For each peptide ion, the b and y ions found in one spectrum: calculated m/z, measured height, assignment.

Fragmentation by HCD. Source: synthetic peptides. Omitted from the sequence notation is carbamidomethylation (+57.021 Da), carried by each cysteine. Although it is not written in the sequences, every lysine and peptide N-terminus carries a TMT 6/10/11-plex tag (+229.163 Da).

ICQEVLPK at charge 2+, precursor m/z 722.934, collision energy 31
picco 343.254: 27 [b1]
picco 376.276: 12 [y1]
picco 473.328: 100 [y2]
picco 503.285: 10 [b2]
picco 586.413: 17 [y3]
picco 631.344: 10 [b3]
picco 685.481: 12 [y4]
picco 760.386: 24 [b4]
picco 814.524: 8 [y5]
picco 859.455: 35 [b5]
picco 942.582: 4 [y6]
picco 972.539: 67 [b6]
picco 1069.591: 3 [b7]
picco 1102.613: 27 [y7]

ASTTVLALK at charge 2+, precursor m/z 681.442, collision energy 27
picco 301.207: 50 [b1]
picco 376.276: 82 [y1]
picco 388.239: 31 [b2]
picco 489.287: 25 [b3]
picco 489.360: 49 [y2]
picco 560.397: 63 [y3]
picco 590.335: 30 [b4]
picco 673.481: 87 [y4]
picco 689.403: 100 [b5]
picco 772.549: 29 [y5]
picco 802.487: 47 [b6]
picco 873.524: 54 [b7]
picco 974.645: 24 [y7]
picco 986.608: 39 [b8]
picco 1061.677: 42 [y8]

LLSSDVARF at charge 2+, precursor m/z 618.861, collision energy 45
picco 166.086: 7 [y1]
picco 322.187: 13 [y2]
picco 343.254: 91 [b1]
picco 393.224: 11 [y3]
picco 456.338: 43 [b2]
picco 492.293: 65 [y4]
picco 543.370: 20 [b3]
picco 630.402: 12 [b4]
picco 694.352: 4 [y6]
picco 745.429: 100 [b5]
picco 781.384: 8 [y7]
picco 844.498: 10 [b6]
picco 894.468: 3 [y8]
picco 915.535: 9 [b7]

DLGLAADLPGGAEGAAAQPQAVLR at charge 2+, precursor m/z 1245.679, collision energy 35
picco 175.119: 7 [y1]
picco 288.203: 2 [y2]
picco 345.197: 23 [b1]
picco 387.271: 2 [y3]
picco 458.281: 12 [b2]
picco 515.303: 23 [b3]
picco 628.387: 30 [b4]
picco 683.420: 19 [y6]
picco 699.424: 29 [b5]
picco 746.897: 2 [y16^2+]
picco 770.461: 15 [b6]
picco 811.478: 4 [y7]
picco 882.516: 5 [y8]
picco 885.488: 100 [b7]
picco 953.553: 5 [y9]
picco 998.572: 36 [b8]
picco 1024.590: 3 [y10]
picco 1081.611: 16 [y11]
picco 1095.625: 2 [b9]
picco 1152.646: 2 [b10]
picco 1209.668: 2 [b11]
picco 1210.654: 6 [y12]
picco 1280.705: 2 [b12]
picco 1281.691: 4 [y13]
picco 1338.712: 5 [y14]
picco 1395.734: 10 [y15]
picco 1409.747: 3 [b13]
picco 1466.769: 1 [b14]
picco 1492.787: 73 [y16]
picco 1537.806: 2 [b15]
picco 1605.871: 39 [y17]
picco 1608.843: 2 [b16]
picco 1679.880: 2 [b17]
picco 1720.898: 11 [y18]
picco 1791.935: 10 [y19]
picco 1807.939: 4 [b18]
picco 1862.972: 9 [y20]
picco 1976.056: 2 [y21]

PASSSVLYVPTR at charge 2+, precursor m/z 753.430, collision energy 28
picco 175.119: 78 [y1]
picco 373.219: 97 [y3]
picco 398.260: 63 [b2]
picco 472.288: 23 [y4]
picco 485.292: 37 [b3]
picco 572.324: 20 [b4]
picco 635.351: 20 [y5]
picco 659.356: 25 [b5]
picco 748.435: 30 [y6]
picco 758.425: 72 [b6]
picco 847.504: 20 [y7]
picco 871.509: 100 [b7]
picco 934.536: 16 [y8]
picco 1021.568: 34 [y9]
picco 1034.572: 85 [b8]
picco 1108.600: 42 [y10]
picco 1133.640: 95 [b9]
picco 1179.637: 25 [y11]
picco 1331.741: 18 [b11]

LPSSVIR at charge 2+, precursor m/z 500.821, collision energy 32
picco 175.119: 56 [y1]
picco 288.203: 3 [y2]
picco 329.698: 1 [y6^2+]
picco 343.254: 63 [b1]
picco 387.271: 1 [y3]
picco 474.303: 1 [y4]
picco 527.339: 3 [b3]
picco 561.336: 3 [y5]
picco 614.371: 22 [b4]
picco 658.388: 100 [y6]
picco 713.440: 50 [b5]
picco 826.524: 22 [b6]